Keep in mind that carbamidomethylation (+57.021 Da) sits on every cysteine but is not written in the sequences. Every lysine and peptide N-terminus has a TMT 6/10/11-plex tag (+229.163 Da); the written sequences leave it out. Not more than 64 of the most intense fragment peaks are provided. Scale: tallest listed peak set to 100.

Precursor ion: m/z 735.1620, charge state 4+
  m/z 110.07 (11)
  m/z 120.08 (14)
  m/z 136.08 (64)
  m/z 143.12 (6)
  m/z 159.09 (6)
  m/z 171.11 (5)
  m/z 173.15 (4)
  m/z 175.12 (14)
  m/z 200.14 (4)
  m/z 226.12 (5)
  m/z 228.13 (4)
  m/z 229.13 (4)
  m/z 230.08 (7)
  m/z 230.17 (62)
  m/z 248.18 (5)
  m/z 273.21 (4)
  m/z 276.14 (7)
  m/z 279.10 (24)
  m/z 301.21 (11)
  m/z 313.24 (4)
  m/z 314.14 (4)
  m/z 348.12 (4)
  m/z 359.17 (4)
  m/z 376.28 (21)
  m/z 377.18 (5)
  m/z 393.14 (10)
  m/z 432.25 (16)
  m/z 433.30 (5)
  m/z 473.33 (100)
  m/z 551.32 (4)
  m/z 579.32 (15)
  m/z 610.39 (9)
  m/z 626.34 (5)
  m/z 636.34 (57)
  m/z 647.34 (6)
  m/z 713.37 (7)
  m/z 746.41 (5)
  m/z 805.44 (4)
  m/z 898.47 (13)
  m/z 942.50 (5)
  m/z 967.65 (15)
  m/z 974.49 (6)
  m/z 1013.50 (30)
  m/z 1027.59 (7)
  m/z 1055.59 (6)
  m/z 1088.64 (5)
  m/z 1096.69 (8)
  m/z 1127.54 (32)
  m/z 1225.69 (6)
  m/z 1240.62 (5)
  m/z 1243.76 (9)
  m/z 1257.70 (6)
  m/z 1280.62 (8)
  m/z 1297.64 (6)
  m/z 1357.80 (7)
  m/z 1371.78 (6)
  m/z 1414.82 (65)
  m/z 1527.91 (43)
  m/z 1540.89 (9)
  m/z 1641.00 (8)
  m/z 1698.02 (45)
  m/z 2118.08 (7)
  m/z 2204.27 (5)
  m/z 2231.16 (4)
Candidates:
- AMFGVYDNIGILGNFEKHPK: 0.99
Mods: only the fixed ones; Chemical formula: C128[13C]12H216N29[15N]3O34S; Error: -0.1 ppm; Explained intensity: 81%; Backbone bonds with an ion: 18 of 19; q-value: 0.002; Order not fixed by the main ion series: V5-Y6
Matched peaks: 110.07 -> H immonium | 120.08 -> F immonium | 136.08 -> Y immonium | 143.12 -> int IG-CO | 171.11 -> int IG | 200.14 -> int NI-CO | 228.13 -> int NI | 230.08 -> int DN | 230.17 -> cleaved tag | 273.21 -> a1 | 279.10 -> int YD | 301.21 -> b1 | 376.28 -> y1 | 393.14 -> int YDN | 432.25 -> b2 | 473.33 -> y2 | 551.32 -> a3 | 579.32 -> b3 | 610.39 -> y3 | 636.34 -> b4 | 898.47 -> b6 | 967.65 -> y4 | 1013.50 -> b7 | 1096.69 -> y5 | 1127.54 -> b8 | 1240.62 -> b9 | 1243.76 -> y6 | 1280.62 -> b10-NH3 | 1297.64 -> b10 | 1357.80 -> y7 | 1414.82 -> y8 | 1527.91 -> y9 | 1641.00 -> y10 | 1698.02 -> y11

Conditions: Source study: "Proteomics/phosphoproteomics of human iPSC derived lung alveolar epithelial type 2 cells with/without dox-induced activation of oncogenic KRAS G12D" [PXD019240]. Source species: Homo sapiens. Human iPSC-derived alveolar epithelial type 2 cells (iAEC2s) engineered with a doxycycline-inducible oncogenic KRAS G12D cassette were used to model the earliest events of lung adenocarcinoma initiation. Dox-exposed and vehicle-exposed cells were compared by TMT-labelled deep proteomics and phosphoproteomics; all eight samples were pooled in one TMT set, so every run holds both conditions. Experimental condition: strain: iPSC line with NKX2-1 GFP and SFTPC tdTomato reporters; material: iPSC-derived alveolar epithelial type 2 cells; genotype: doxycycline-inducible KRAS G12D in AAVS1; extract: whole proteome; tmt mix: doxycycline vs vehicle. Proteolysis: trypsin. MS instrument: Q Exactive HF-X. Charge deconvolution was applied to those fragments whose charge was readable.